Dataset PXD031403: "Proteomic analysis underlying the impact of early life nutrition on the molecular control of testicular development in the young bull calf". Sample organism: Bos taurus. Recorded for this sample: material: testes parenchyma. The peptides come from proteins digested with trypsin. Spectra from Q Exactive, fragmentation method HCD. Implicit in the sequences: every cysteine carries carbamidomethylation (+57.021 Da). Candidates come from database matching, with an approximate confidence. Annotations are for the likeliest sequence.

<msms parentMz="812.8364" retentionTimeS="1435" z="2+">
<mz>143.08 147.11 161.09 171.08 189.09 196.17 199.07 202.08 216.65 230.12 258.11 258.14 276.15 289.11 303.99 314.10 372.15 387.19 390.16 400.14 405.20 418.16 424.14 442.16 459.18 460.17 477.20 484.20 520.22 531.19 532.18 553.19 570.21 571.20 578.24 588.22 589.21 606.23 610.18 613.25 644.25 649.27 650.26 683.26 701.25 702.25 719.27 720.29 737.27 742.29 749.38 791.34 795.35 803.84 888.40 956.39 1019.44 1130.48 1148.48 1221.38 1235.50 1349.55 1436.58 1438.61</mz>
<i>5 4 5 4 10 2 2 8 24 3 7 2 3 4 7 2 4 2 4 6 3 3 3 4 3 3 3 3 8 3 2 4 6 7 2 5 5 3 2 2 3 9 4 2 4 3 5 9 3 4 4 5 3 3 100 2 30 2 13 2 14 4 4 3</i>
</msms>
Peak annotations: int AA (143.08), y1 (147.11), a2 (161.09), b2-18 (171.08), b2 (189.09), int SN (202.08), b3-18 (258.11), y2-18 (258.14), y2 (276.15), int SNS (289.11), b4-18 (372.15), y3-18 (387.19), b4 (390.16), y3 (405.20), b5-18 (459.18), b5-17 (460.17), b5 (477.20), int PAAED (484.20), y4 (520.22), a6 (578.24), b6-18 (588.22), b6-17 (589.21), b6 (606.23), int PAAEDE (613.25), y5 (649.27), b7-18 (719.27), y6 (720.29), b7 (737.27), y7 (791.34), precursor-18^2 (803.84), y8 (888.40), y9 (1019.44), y10-18 (1130.48), y10 (1148.48), y11 (1235.50), y12 (1349.55), y13 (1436.58)
Peptide matches:
1) STSNSEMPAAEDEEK	99%
Error: +0.8 ppm
Share of listed intensity explained: 73%
Bond coverage: 13 of 14
Protein: Supervillin (SVIL, O46385)
Protein positions: 650-664
Neutral mass: 1623.658 Da